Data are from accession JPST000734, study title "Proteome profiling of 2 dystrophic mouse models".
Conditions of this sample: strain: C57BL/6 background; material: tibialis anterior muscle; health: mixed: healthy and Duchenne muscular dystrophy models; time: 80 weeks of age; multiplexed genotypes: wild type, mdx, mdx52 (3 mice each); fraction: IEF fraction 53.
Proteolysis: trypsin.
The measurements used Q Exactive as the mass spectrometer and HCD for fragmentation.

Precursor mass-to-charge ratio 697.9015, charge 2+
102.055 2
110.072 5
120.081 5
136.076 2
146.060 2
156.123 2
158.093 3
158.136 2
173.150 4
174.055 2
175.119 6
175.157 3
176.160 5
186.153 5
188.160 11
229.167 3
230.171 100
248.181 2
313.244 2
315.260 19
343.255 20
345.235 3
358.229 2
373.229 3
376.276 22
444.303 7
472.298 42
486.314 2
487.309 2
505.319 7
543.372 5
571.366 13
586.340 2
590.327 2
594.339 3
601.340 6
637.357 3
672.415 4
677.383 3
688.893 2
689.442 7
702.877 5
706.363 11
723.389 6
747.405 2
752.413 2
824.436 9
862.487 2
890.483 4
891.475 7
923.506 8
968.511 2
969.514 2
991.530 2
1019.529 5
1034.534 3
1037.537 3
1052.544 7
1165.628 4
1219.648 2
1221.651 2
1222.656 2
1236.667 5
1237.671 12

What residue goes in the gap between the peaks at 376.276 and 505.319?
The distance between the peaks is 129.043, which fits the residue mass of glutamate (E), 129.043.

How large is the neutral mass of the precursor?
With 1.00728 as the proton mass, (m/z − 1.00728) × 2 = 1393.788 Da.

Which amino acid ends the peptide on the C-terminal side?
Lysine, K.

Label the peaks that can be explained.
376.276 [y1], 505.319 [y2], 723.389 [y3], 824.436 [y4], 923.506 [y5], 1052.544 [y6], 343.255 [b1], 472.298 [b2], 571.366 [b3], 672.415 [b4], 890.483 [b5], 1019.529 [b6], 487.309 [y2-H2O], 706.363 [y3-NH3], 1034.534 [y6-H2O], 315.260 [a1], 444.303 [a2], 543.372 [a3], 862.487 [a5], 991.530 [a6], 688.893 [prec-H2O++], 102.055 [immonium E], 230.171 [intact tag]

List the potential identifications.
[+229.1629]-LEVTW[+31.9898]EK[+229.1629]
Probability: 90%

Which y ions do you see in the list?
y1, y2, y3, y4, y5 and y6.